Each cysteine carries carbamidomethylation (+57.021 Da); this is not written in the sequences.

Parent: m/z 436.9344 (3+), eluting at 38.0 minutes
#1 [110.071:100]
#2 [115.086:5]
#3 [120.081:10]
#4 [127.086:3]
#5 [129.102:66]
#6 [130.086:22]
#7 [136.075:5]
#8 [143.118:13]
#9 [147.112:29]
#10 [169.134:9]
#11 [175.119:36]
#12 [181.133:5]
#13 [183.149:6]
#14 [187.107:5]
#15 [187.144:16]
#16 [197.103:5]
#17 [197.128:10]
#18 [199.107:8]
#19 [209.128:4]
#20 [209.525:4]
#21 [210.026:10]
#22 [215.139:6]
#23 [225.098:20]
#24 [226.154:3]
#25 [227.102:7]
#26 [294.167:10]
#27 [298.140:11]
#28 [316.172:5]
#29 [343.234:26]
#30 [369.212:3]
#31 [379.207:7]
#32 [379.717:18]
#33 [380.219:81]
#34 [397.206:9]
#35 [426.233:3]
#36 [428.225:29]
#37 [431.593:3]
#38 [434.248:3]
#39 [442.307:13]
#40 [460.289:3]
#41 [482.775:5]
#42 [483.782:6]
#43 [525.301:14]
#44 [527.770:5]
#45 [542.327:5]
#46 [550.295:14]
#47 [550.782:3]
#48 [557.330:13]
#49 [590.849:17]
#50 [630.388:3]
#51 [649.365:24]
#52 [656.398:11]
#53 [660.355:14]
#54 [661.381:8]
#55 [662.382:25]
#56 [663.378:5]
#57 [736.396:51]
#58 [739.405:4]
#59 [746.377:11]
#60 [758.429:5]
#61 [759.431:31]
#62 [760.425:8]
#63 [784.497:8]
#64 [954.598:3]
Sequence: KPEAVKVDVPVK
Confidence: high
PTMs: none
Molecular formula: C60H105N15O17
Precursor error: +0.1 ppm
Backbone bonds with an ion: 10 of 11
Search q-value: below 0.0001
Protein match: Hypoxanthine phosphoribosyltransferase (RAM_44910, A0A9R0P715)
Observed mass: 1307.781 Da
Residues the ladder does not order: P10-V11
Labelled peaks:
#1 [110.071:100] = ?
#2 [115.086:5] = ?
#3 [120.081:10] = ?
#4 [127.086:3] = ?
#5 [129.102:66] = y1-18
#6 [130.086:22] = y1-17
#7 [136.075:5] = ?
#8 [143.118:13] = ?
#9 [147.112:29] = y1
#10 [169.134:9] = ?
#11 [175.119:36] = ?
#12 [181.133:5] = ?
#13 [183.149:6] = ?
#14 [187.107:5] = ?
#15 [187.144:16] = ?
#16 [197.103:5] = ?
#17 [197.128:10] = ?
#18 [199.107:8] = ?
#19 [209.128:4] = b2-17
#20 [209.525:4] = ?
#21 [210.026:10] = ?
#22 [215.139:6] = ?
#23 [225.098:20] = ?
#24 [226.154:3] = b2
#25 [227.102:7] = ?
#26 [294.167:10] = ?
#27 [298.140:11] = ?
#28 [316.172:5] = ?
#29 [343.234:26] = y3
#30 [369.212:3] = ?
#31 [379.207:7] = ?
#32 [379.717:18] = ?
#33 [380.219:81] = ?
#34 [397.206:9] = ?
#35 [426.233:3] = b4
#36 [428.225:29] = ?
#37 [431.593:3] = ?
#38 [434.248:3] = b8(2+)
#39 [442.307:13] = y4
#40 [460.289:3] = ?
#41 [482.775:5] = ?
#42 [483.782:6] = b9(2+)
#43 [525.301:14] = b5
#44 [527.770:5] = ?
#45 [542.327:5] = y10(2+)
#46 [550.295:14] = ?
#47 [550.782:3] = ?
#48 [557.330:13] = y5
#49 [590.849:17] = y11(2+)
#50 [630.388:3] = ?
#51 [649.365:24] = ?
#52 [656.398:11] = y6
#53 [660.355:14] = ?
#54 [661.381:8] = ?
#55 [662.382:25] = ?
#56 [663.378:5] = ?
#57 [736.396:51] = ?
#58 [739.405:4] = ?
#59 [746.377:11] = ?
#60 [758.429:5] = ?
#61 [759.431:31] = ?
#62 [760.425:8] = ?
#63 [784.497:8] = y7
#64 [954.598:3] = y9

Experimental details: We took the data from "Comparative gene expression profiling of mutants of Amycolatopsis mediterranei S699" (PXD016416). The sample analysed here came from Amycolatopsis mediterranei S699. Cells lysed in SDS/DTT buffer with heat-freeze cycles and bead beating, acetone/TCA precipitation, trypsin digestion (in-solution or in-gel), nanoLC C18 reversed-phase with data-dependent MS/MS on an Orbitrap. The sample: material: cells. The peptides come from proteins digested with trypsin. The experiment used Q Exactive as its mass spectrometer.